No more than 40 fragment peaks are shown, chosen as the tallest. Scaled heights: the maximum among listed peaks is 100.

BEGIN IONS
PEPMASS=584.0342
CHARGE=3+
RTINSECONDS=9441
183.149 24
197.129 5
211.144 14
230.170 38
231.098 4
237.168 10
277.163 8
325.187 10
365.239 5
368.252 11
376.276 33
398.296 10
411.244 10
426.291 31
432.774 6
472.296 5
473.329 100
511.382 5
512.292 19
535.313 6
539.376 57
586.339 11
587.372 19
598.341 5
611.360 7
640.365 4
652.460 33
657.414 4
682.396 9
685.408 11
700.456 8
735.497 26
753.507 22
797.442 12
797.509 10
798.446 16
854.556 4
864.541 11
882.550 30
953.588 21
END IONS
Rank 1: (tmt)-PVLLTEAPLNPK(tmt) [high]
Theoretical neutral mass: 1749.0806 Da
Mass error: +0.1 ppm
Matched intensity: 77%
Cleavages seen: 10 of 11
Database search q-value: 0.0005
Neutral mass: 1749.081 Da
Cleavage: one end was not made by the enzyme
Residues whose order the peaks leave open: P1-V2
Ions assigned:
mz,ion
473.329,y2
539.376,b3
230.170,tag ion
652.460,b4
376.276,y1
426.291,b2
882.550,b6
735.497,b5-H2O
183.149,int(PL-CO)
753.507,b5
953.588,b7
587.372,y3
211.144,int(PL)
864.541,b6-H2O
398.296,a2
325.187,int(PLN)
237.168,y2++
797.509,y5
700.456,y4
511.382,a3
231.098,int(TE)
854.556,a6

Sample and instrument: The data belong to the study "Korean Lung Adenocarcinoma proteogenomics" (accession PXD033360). organism=Homo sapiens. Sample details: material: lung tissue; clinical group: never-smoker lung adenocarcinoma without EGFR or ALK alteration; extract: tryptic peptides, high-pH reversed-phase fraction, global proteome; fraction: 20. Digest: trypsin. MS instrument: Q Exactive | fragmentation: HCD.